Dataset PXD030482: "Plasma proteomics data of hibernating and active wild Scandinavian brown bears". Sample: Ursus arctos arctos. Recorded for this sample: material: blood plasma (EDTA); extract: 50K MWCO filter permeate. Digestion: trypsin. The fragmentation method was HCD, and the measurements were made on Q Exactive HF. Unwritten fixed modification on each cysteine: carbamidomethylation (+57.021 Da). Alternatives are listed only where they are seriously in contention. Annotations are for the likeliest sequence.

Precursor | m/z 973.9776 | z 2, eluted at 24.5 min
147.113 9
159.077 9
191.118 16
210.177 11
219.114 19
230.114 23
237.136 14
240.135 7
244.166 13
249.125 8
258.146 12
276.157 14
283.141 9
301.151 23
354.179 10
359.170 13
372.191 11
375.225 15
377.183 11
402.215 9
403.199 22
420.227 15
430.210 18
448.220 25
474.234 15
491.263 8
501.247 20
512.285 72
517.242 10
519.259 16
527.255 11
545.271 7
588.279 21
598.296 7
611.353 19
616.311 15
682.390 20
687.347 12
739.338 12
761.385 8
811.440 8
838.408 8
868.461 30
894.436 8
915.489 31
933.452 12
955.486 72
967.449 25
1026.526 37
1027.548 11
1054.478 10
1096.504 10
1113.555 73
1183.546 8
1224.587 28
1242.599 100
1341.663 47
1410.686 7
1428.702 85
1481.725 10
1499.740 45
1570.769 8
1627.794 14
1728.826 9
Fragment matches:
| m/z | ion |
|---|---|
| 147.113 | y1 |
| 159.077 | TG internal |
| 191.118 | a2 |
| 219.114 | b2 |
| 230.114 | TGA internal |
| 237.136 | VH internal |
| 249.125 | FT internal |
| 258.146 | y2-H2O |
| 276.157 | y2 |
| 301.151 | TGAA internal |
| 359.170 | b4-H2O |
| 375.225 | y3 |
| 377.183 | b4 |
| 420.227 | a5 |
| 430.210 | b5-H2O |
| 448.220 | b5 |
| 491.263 | a6 |
| 501.247 | b6-H2O |
| 512.285 | y4 |
| 519.259 | b6 |
| 588.279 | b7-H2O |
| 611.353 | y5 |
| 682.390 | y6 |
| 687.347 | b8-H2O |
| 811.440 | y7 |
| 868.461 | y8 |
| 955.486 | y9 |
| 1026.526 | y10 |
| 1113.555 | y11 |
| 1224.587 | y12-H2O |
| 1242.599 | y12 |
| 1341.663 | y13 |
| 1410.686 | y14-H2O |
| 1428.702 | y14 |
| 1481.725 | y15-H2O |
| 1499.740 | y15 |
| 1570.769 | y16 |
| 1627.794 | y17 |
Sequences that fit:
#1 AFTGAASVESASGEAVHVEK (almost certain)
Explained intensity: 76%
Bonds covered: 18 of 19
Peptide ends: one end was not made by the enzyme
Order taken from the database: A1-F2